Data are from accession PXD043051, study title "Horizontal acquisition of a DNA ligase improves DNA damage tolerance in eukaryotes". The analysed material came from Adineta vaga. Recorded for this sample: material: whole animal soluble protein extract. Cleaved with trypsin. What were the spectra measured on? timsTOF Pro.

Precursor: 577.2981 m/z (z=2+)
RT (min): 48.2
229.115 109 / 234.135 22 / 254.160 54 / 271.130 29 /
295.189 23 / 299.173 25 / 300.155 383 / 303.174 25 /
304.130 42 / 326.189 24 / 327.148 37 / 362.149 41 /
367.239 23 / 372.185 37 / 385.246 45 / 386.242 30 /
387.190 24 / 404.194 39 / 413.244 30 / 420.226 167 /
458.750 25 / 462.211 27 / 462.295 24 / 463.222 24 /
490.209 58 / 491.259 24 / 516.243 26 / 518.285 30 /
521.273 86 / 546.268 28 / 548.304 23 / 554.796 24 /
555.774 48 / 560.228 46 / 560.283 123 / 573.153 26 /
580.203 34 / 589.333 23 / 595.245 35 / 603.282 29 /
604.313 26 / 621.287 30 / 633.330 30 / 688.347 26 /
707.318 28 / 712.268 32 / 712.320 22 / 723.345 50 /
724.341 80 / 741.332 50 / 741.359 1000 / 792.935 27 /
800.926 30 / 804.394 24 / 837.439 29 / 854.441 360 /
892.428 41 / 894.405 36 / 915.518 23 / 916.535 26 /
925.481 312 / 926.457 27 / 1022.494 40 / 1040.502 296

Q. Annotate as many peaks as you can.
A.
420.226  y3 +WSK
521.273  y4 +T
741.359  y6 +YG
854.441  y7 +L
925.481  y8 +A
1040.502  y9 +D
229.115  b2 +LD
300.155  b3 +A
413.244  b4 +L
633.330  b6 +YG
560.283  y5-H2O
723.345  y6-H2O
724.341  y6-NH3
1022.494  y9-H2O
385.246  a4
463.222  int DALY

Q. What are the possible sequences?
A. LDALYGTWSK [99%]

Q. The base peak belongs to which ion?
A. m/z 741.359, ion y6, the last 6 residues (YGTWSK), charge 1+.

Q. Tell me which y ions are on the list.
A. y3, y4, y6, y7, y8 and y9.

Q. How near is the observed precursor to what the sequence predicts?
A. Computed m/z 577.2980, giving +0.1 ppm error.